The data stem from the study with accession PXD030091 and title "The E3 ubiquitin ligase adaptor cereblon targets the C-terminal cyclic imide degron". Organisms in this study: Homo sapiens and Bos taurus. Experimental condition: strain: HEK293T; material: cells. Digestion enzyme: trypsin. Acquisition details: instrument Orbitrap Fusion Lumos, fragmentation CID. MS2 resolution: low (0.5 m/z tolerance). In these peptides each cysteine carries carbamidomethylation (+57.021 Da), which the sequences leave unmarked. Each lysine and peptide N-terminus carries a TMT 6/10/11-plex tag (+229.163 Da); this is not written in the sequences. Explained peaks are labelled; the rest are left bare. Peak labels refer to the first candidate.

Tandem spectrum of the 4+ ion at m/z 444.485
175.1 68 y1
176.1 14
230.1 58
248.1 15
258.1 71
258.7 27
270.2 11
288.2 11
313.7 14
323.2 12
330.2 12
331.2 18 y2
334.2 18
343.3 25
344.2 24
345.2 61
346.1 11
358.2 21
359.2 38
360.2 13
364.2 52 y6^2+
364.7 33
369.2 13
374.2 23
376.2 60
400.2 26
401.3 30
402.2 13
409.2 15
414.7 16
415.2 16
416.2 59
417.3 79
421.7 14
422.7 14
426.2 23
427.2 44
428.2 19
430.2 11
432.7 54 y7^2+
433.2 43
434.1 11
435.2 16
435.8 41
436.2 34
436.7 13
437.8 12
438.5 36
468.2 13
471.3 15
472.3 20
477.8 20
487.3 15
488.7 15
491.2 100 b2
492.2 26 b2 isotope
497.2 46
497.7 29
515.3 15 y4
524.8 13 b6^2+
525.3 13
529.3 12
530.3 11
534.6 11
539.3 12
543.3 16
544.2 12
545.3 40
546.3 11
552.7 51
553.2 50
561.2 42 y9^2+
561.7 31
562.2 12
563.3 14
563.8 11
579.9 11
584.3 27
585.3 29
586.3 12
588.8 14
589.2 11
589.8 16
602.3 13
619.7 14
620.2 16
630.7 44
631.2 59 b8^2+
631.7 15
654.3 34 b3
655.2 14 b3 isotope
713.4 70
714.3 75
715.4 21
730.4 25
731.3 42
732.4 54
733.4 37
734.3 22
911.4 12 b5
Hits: {"NFYQEHPDLARR": "99%"}
Mods: only the fixed ones
Chemical formula: C76[13C]4H120N23[15N]O22
Bond coverage: 7 of 11
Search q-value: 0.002
Observed mass: 1773.911 Da